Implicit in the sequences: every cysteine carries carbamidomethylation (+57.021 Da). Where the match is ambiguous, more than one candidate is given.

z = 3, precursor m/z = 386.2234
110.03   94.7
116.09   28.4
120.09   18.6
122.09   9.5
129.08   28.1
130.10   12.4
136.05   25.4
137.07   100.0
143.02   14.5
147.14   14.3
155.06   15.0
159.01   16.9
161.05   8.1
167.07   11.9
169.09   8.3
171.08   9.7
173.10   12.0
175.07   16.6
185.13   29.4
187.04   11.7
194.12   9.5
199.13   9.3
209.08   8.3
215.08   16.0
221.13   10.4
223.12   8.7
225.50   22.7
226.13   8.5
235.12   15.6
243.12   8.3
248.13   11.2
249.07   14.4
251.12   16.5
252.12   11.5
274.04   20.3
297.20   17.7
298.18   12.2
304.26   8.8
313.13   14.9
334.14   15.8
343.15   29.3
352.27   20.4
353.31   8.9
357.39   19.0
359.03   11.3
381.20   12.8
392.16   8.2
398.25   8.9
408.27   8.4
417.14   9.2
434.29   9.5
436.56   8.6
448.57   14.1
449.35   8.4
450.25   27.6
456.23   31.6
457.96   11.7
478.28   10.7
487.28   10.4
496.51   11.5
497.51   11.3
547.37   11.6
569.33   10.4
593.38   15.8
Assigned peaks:
- 185.13: y1
- 343.15: y3
- 456.23: y4
- 593.38: y5
- 297.20: y5^2
- 194.12: b2
- 110.03: immonium H
Peptide call: GK[+8.0142]LEQHLTGR[+10.0083]
Confidence in the match: 0.99
PTMs: a heavy SILAC label on K2 and a heavy SILAC label on R10 | Precursor mass error: +0.4 ppm | Intensity explained: 21% | Bond coverage: 5 of 9 | Source protein: Elongation factor-like GTPase 1 (EFL1, Q7Z2Z2) | Observed mass: 1155.648 Da | Residues the ladder does not order: G1-K2, L3-Q5, T8-G9

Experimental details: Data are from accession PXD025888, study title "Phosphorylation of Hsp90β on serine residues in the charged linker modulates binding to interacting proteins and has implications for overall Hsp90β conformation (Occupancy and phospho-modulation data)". The sample was taken from Homo sapiens. The peptides were measured on Orbitrap Fusion. The fragment scans are low resolution (about ±0.5 m/z).